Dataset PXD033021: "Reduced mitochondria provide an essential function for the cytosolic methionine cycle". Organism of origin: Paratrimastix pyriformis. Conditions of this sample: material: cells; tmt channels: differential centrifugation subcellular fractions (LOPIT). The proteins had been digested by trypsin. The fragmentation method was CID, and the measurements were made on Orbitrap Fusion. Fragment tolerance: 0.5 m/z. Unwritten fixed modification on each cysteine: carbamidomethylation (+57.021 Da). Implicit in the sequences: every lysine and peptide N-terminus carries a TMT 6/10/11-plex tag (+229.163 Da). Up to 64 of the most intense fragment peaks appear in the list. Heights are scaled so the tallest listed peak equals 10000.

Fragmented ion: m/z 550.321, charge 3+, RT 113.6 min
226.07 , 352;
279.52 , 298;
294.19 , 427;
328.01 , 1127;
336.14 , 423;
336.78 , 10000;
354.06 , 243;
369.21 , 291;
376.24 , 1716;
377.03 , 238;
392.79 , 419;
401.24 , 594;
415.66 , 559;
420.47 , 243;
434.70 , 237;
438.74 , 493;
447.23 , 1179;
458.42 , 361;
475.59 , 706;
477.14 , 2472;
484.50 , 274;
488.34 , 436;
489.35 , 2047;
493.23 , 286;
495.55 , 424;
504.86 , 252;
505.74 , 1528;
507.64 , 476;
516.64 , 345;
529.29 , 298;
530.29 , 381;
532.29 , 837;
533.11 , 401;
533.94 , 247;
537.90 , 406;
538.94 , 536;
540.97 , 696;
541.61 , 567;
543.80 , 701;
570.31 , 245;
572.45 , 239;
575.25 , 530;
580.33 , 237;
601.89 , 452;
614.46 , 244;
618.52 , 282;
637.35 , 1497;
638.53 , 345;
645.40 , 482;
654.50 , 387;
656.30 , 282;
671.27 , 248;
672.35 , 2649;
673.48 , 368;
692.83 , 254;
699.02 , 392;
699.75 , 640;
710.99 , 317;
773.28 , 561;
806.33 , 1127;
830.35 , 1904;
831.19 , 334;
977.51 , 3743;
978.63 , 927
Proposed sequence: LMEAVGFPQAK (very high, 99%)
Theoretical neutral mass: 1647.9424 Da; Intensity explained: 55%; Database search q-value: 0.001; Organism: Paratrimastix pyriformis; Measured neutral mass: 1647.941 Da
Annotated peaks: 336.78: y4++, 977.51: b7, 672.35: y4, 489.35: b7++, 830.35: b6, 376.24: y1, 637.35: b10++, 447.23: y2, 978.63: b7 isotope, 773.28: b5, 415.66: b6++, 438.74: y6++, 488.34: y7++, 673.48: y4 isotope, 831.19: b6 isotope, 656.30: b4-H2O